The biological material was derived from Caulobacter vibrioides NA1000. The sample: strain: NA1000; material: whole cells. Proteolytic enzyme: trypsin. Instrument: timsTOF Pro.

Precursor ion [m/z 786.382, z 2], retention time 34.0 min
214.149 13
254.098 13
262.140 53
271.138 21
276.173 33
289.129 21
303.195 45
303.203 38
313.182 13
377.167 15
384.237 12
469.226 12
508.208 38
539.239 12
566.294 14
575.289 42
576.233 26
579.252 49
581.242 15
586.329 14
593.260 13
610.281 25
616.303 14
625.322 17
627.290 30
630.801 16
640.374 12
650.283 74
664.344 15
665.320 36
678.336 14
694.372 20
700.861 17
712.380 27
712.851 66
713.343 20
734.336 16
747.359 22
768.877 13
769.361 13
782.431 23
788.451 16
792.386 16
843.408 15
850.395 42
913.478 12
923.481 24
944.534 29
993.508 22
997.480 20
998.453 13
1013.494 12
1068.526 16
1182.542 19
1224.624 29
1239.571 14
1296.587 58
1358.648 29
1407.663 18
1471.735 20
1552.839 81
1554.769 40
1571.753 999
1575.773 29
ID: FKGGNAFSLAAMDDK - near certain
Elemental formula: C69H106N18O22S; Share of listed intensity explained: 61%; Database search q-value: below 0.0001; Observed mass: 1570.749 Da; Residues the ladder does not order: N5-A6, S8-L9, D14-K15
Peak annotations: y2 262.14, b2 276.17, y3 377.17, y4 508.21, b6 575.29, y5 579.25, y6 650.28, y14^2+ 712.85, y8 850.40, b10 993.51, y9 997.48, y11 1182.54, y12 1239.57, y13 1296.59, b14-18 1407.66, parent 1571.75